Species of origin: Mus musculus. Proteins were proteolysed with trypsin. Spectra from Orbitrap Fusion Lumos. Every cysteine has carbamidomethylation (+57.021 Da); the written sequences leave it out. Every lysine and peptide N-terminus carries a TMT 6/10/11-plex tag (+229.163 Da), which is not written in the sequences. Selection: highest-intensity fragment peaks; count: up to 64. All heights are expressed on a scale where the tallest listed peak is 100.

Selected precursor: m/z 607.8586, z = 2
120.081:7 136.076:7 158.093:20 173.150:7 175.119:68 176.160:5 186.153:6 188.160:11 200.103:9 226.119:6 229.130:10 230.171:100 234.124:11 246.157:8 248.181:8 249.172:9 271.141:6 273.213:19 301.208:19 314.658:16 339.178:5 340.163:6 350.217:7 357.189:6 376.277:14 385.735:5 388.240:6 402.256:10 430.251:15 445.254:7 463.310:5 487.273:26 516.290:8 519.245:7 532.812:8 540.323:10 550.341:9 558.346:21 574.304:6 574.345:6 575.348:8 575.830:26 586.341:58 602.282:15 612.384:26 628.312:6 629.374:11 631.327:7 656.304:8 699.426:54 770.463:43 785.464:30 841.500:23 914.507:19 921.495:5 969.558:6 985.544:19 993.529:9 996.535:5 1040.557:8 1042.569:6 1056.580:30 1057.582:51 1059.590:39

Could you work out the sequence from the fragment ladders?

For precursor m/z 607.8586 and charge 2+: neutral mass 1213.703 Da.

From the C-terminus, the y series, with water plus one proton (19.018) as its origin:
y1 175.119: +156.101 = R
y2 246.157: +71.038 = A
y4 445.254: +199.097 = possibly A + Q
y5 516.290: +71.036 = A
y6 629.374: +113.084 = L/I
y ion 785.464: +156.090 = possibly R, or G + V
y ion 914.507: +129.043 = E
Subtract the last y ion from the whole peptide (MH+): 300.20 = A with the terminal +229.16

b ladder (N-terminus first), start = proton (1.007):
b1 301.208: +300.201 = A with the terminal +229.16
b2 430.251: +129.043 = E
b3 487.273: +57.022 = G
b4 586.341: +99.068 = V
b5 699.426: +113.085 = L/I
b6 770.463: +71.037 = A
b7 841.500: +71.037 = A
b8 969.558: +128.058 = Q
Interval from the last b ion to the full peptide (MH+ less H2O): 227.14 = possibly A + R, or L/I + N, or Q + V

Spectrum assigned to AEGVLAAQAR (calc. 1213.698 Da). The mass differences alone cannot distinguish L from I.

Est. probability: 99%
Fragment annotation:
- whole tag, 230.171
- y1, 175.119
- b4, 586.341
- b5, 699.426
- b6, 770.463
- y8, 785.464
- b3, 487.273
- b7, 841.500
- a4, 558.346
- y1-NH3, 158.093
- b1, 301.208
- a1, 273.213
- y9, 914.507
- b2, 430.251
- y6, 629.374
- a2, 402.256
- y2-NH3, 229.130
- AQ internal, 200.103
- y5, 516.290
- y2, 246.157
- y4, 445.254
- y3-NH3, 357.189
- AAQ internal, 271.141
- b8, 969.558